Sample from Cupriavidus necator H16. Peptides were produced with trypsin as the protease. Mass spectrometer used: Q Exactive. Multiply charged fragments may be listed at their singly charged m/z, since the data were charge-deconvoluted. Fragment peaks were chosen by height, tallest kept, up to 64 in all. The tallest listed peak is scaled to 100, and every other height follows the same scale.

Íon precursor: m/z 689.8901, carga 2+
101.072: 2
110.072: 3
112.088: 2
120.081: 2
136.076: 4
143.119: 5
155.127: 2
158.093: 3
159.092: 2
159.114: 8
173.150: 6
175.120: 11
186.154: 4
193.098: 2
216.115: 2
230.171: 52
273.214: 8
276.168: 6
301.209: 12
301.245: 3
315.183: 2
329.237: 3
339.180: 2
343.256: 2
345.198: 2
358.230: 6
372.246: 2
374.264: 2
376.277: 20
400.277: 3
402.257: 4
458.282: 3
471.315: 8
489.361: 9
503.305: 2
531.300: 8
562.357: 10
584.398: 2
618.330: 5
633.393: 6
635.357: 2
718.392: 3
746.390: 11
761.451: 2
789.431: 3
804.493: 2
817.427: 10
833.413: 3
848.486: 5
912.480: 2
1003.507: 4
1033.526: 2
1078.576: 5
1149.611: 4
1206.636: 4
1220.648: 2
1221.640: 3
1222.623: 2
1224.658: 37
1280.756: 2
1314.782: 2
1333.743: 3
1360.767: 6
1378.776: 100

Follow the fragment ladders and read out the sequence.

A precursor at m/z 689.8901 with charge 2+ means a neutral mass of 1377.766 Da.

The y ladder begins at 19.018 (water plus a proton) and is read from the C-terminus:
y1 376.277: +357.259 = K(+229.16)
y2 562.357: +186.080 = W
y3 633.393: +71.036 = A
y4 761.451: +128.058 = Q
y5 848.486: +87.035 = S
y7 1078.576: +230.090 = a mass that would fit E + T, or M + V
End of the y ladder to MH+: 300.20 = A with the terminal +229.16

b series read N-terminus first; origin at a proton (1.007):
b1 301.209: +300.202 = A with the terminal +229.16
b2 402.257: +101.048 = T
b3 531.300: +129.043 = E
b4 618.330: +87.030 = S
b5 746.390: +128.060 = Q
b6 817.427: +71.037 = A
b7 1003.507: +186.080 = W
MH+ minus water minus the last b ion: 357.26 = K(+229.16)

The peptide [+229.1629]-ATESQAWK[+229.1629] is the match, with a theoretical mass of 1377.766 Da.

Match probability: 0.99
Peaks accounted for:
1378.776 prec
230.171 tag ion
376.277 y1
301.209 b1
746.390 b5
817.427 b6
562.357 y2
273.214 a1
531.300 b3
633.393 y3
848.486 y5
1078.576 y7
618.330 b4
402.257 b2
1003.507 b7
718.392 a5
789.431 a6
503.305 a3
101.072 Q immonium
761.451 y4
374.264 a2
159.092 W immonium